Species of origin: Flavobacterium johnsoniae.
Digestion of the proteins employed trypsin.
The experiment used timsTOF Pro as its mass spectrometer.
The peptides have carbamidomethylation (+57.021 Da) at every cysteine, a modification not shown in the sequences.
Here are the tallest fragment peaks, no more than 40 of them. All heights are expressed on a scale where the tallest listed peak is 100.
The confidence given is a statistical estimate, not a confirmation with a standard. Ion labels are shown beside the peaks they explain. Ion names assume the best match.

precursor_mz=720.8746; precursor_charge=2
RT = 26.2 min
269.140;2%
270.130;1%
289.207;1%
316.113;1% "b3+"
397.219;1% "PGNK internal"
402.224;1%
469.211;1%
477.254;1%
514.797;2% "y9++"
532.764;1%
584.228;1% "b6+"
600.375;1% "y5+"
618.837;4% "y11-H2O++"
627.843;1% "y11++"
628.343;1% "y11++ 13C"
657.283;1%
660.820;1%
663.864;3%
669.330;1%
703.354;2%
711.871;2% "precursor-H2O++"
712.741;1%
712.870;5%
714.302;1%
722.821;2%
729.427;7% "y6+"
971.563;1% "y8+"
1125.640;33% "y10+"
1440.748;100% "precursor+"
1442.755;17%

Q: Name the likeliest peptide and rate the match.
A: DAEPGNKEVNVLR - 99%

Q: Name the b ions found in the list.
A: b3 and b6.

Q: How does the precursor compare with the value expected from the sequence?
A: Referenced to the computed m/z of 720.8757, the error is -1.5 ppm.